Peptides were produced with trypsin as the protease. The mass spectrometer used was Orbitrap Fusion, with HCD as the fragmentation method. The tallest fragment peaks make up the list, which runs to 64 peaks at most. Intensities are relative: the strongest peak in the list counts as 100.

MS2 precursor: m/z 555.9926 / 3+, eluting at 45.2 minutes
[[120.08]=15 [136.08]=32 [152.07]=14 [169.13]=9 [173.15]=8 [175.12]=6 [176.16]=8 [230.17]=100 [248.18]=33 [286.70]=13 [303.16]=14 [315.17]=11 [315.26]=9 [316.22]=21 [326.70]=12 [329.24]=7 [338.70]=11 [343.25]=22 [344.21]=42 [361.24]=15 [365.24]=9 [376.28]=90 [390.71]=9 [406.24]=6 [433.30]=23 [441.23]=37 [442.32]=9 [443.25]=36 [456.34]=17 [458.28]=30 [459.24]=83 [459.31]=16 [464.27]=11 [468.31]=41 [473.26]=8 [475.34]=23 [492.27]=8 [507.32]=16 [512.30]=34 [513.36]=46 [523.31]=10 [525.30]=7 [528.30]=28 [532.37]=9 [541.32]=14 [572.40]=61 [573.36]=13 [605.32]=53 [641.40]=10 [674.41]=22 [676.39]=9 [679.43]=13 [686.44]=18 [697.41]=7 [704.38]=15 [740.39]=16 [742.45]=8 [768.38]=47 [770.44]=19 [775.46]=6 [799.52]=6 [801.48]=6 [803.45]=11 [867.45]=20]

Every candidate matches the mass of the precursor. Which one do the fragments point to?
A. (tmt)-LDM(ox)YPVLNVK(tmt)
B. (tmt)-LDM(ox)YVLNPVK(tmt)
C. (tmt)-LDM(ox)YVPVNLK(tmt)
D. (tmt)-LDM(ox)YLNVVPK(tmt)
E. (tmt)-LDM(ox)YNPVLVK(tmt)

B, peptide (tmt)-LDM(ox)YVLNPVK(tmt).

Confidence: 99%
Peaks accounted for: 376.28 (y(1)), 475.34 (y(2)), 572.40 (y(3)), 286.70 (y(3)^2), 686.44 (y(4)), 799.52 (y(5)), 343.25 (b(1)), 458.28 (b(2)), 605.32 (b(3)), 768.38 (b(4)), 867.45 (b(5)), 541.32 (b(3)-64), 704.38 (b(4)-64), 803.45 (b(5)-64), 315.26 (a(1)), 740.39 (a(4)), 136.08 (Y immonium), 230.17 (intact tag)